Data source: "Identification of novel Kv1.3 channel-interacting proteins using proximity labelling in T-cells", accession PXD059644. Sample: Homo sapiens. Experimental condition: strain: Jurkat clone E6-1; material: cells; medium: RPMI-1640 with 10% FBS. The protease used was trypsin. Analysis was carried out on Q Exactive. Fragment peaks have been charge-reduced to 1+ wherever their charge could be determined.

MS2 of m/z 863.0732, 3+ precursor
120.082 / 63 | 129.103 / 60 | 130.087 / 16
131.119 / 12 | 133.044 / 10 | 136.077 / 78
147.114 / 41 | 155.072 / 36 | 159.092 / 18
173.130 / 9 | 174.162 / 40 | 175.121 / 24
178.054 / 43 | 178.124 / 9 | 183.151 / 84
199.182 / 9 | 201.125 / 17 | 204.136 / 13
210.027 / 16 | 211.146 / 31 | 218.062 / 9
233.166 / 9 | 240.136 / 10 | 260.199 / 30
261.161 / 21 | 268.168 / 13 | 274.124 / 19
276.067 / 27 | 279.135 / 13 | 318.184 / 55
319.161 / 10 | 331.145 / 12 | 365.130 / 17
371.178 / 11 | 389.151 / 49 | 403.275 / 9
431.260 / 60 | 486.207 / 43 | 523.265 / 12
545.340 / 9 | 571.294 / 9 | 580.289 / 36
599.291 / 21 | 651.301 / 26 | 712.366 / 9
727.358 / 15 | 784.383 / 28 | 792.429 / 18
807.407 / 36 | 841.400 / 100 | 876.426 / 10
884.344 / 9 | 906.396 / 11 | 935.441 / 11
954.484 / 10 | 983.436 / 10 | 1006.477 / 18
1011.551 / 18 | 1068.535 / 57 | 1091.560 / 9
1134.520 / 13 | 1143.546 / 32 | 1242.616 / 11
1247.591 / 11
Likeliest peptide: PIC(cam)DLISDM(ox)GNLVHATNSEEDIK
Chance of being right: 99%
Modified residues: carbamidomethylation on C3 and oxidation on M9; Formula: C107H175N29O41S2; Mass error: +1.4 ppm; Share of listed intensity explained: 30%; Backbone bonds with an ion: 10 of 22; Protein: Zinc finger FYVE domain-containing protein 16 (ZFYVE16, Q7Z3T8); Organism: Homo sapiens; Order not shown by the fragments: P1-I2, I6-L12, T16-D21
Explained peaks: 129.103 y1-H2O | 130.087 y1-NH3 | 133.044 imm(C(cam)) | 147.114 y1 | 183.151 a2 | 211.146 b2 | 260.199 y2 | 371.178 b3 | 389.151 internal IC(cam)D | 486.207 b4 | 571.294 a5 | 599.291 b5 | 935.441 y8 | 1006.477 y9 | 1143.546 y10 | 1242.616 y11